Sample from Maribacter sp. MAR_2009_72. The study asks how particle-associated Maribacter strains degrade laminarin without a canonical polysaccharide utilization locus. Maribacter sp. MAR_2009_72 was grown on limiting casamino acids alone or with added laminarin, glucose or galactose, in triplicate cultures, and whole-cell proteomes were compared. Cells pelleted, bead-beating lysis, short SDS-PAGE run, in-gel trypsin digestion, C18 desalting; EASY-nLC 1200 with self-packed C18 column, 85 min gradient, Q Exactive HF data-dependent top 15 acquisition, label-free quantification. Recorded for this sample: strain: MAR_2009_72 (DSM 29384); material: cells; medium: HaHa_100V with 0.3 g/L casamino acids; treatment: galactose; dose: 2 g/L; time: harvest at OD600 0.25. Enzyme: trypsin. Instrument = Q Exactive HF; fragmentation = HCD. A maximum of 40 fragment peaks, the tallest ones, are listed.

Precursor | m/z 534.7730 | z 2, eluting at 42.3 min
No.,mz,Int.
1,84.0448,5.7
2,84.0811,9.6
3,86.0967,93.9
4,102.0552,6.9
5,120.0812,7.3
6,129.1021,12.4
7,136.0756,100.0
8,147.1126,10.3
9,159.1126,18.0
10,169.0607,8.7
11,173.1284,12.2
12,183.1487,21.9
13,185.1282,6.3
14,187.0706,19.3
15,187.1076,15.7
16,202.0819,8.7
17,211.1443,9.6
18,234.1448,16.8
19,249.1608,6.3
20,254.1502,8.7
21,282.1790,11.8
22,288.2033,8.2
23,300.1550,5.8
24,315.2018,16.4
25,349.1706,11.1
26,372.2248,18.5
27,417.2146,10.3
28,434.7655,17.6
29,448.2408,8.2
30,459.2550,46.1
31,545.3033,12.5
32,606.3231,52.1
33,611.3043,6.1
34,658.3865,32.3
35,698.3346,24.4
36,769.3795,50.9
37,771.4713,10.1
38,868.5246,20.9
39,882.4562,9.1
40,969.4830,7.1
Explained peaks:
- 147.1126: y(1)
- 315.2018: y(3)
- 372.2248: y(4)
- 459.2550: y(5)
- 606.3231: y(6)
- 769.3795: y(7)
- 187.0706: b(2)
- 300.1550: b(3)
- 129.1021: y(1)-18
- 169.0607: b(2)-18
- 102.0552: a(1)
- 84.0448: E-18 immonium
- 84.0811: K-17 immonium
- 86.0967: L/I immonium
- 120.0812: F immonium
- 136.0756: Y immonium
Interpretation: EGLYFSGPAK
Match probability: 0.99
Mods: none
Molecular formula: C50H73N11O15
Calculated mass: 1067.5288 Da
Mass error: +2.5 ppm
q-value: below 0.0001
Looks chimeric with: SNPILQEIR, 2+, precursor 535.30. Ions: b(2) 202.0819, y(2) 288.2033, y(4) 545.3033, y(5) 658.3865, y(6) 771.4713, y(7) 868.5246